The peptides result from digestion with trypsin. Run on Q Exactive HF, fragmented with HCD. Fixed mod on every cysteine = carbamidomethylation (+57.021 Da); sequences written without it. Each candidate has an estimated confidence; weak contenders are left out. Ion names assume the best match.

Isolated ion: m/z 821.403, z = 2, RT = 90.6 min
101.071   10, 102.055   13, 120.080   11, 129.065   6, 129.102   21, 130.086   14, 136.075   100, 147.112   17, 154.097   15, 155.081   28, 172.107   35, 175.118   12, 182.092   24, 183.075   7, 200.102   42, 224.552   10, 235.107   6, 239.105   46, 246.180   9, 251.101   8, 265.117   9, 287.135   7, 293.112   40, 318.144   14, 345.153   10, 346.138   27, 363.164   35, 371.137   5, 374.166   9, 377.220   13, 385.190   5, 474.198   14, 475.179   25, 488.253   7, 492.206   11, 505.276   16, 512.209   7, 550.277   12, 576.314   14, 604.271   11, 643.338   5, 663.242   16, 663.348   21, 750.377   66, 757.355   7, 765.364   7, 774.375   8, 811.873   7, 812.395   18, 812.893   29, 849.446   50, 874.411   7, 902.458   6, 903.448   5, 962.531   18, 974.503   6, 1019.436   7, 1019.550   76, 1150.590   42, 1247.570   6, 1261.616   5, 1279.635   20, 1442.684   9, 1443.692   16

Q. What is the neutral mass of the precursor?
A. 1640.791 Da, where the mass equals 2 times (m/z − 1.00728).

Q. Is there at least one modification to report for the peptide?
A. No, none.

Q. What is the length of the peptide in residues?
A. Residue count: 15.

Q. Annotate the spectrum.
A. y1 at 147.112, y2 at 246.180, y3 at 377.220, y4 at 505.276, y5 at 576.314, y6 at 663.348, y7 at 750.377, y8 at 849.446, y9 at 962.531, y10 at 1019.550, y11 at 1150.590, y12 at 1279.635, y13 at 1442.684, b2 at 200.102, b3 at 363.164, b4 at 492.206, y1-H2O at 129.102, y1-NH3 at 130.086, y4-NH3 at 488.253, y12-H2O at 1261.616, b2-H2O at 182.092, b2-NH3 at 183.075, b3-H2O at 345.153, b3-NH3 at 346.138, b4-H2O at 474.198, b4-NH3 at 475.179, b6-NH3 at 663.242, b8-H2O at 874.411, b12-H2O at 1247.570, a1 at 101.071, a2 at 172.107, precursor-H2O^2+ at 812.395, precursor-NH3^2+ at 812.893, internal AY at 235.107, internal YE-CO at 265.117, internal SAQ at 287.135, internal YE at 293.112, internal SSAQ at 374.166, immonium E at 102.055, immonium Y at 136.075

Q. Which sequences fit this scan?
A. QAYEMGLVSSAQMVK (secure, 99%)

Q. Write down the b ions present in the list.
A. b2, b3 and b4.